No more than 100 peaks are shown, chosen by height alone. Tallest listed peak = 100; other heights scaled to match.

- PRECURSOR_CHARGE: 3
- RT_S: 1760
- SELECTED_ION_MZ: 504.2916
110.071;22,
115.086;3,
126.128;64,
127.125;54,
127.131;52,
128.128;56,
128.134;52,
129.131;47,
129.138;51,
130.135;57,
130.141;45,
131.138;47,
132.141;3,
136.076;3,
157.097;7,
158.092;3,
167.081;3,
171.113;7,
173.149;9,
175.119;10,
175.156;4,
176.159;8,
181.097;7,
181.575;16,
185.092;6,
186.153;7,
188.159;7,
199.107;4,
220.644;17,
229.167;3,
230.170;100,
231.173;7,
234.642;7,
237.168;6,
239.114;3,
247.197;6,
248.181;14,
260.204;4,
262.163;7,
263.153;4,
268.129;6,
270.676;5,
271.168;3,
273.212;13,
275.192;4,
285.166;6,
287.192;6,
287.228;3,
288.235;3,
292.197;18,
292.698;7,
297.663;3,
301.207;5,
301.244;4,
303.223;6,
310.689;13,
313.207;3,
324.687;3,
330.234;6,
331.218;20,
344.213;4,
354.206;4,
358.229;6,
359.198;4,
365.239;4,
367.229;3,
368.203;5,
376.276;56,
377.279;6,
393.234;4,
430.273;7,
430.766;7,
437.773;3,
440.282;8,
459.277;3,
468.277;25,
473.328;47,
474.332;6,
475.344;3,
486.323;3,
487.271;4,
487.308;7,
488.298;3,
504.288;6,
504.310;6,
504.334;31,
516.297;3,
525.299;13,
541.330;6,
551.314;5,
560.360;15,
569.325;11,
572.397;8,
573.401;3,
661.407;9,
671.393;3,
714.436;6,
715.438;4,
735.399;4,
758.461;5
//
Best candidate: [TMT6plex]-THTPSPTSPK[TMT6plex] (almost certain)
PTMs: a TMT 6/10/11-plex tag on the N-terminus and a TMT 6/10/11-plex tag on K10
Precursor mass error: -1.8 ppm
Bonds covered: 8 of 9
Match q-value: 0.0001
Organism: Mus musculus
Residues the ladder does not order: P4-S5
Assigned peaks: 230.170: intact tag, 126.128: reporter ion, 130.135: reporter ion, 128.128: reporter ion, 376.276: y(1), 127.125: reporter ion, 127.131: reporter ion, 128.134: reporter ion, 129.138: reporter ion, 129.131: reporter ion, 131.138: reporter ion, 473.328: y(2), 130.141: reporter ion, 468.277: b(2), 110.071: immonium H, 331.218: b(1), 560.360: y(3), 569.325: b(3), 661.407: y(4), 440.282: a(2), 231.173: intact tag isotope, 234.642: b(2)++, 303.223: a(1), 541.330: a(3), 474.332: y(2) isotope, 237.168: y(2)++, 377.279: y(1) isotope, 285.166: b(3)++, 758.461: y(5), 551.314: b(3)-H2O, 368.203: b(5)-H2O++, 735.399: b(5)-H2O, 324.687: b(4)-H2O++, 132.141: reporter ion isotope

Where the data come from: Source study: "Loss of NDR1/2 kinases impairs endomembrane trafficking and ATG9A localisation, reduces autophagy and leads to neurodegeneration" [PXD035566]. Sample organism: Mus musculus. Sample details: strain: C57BL/6J background; material: hippocampus; time: postnatal day 20; extract: total proteome (phospho-enrichment flow-through), high-pH reversed-phase fraction; tmt mix: 5 control and 5 Ndr1/2 double knockout hippocampi; fraction: high-pH fraction 4. The peptides result from digestion with trypsin. Data were collected with HCD fragmentation on Orbitrap Eclipse.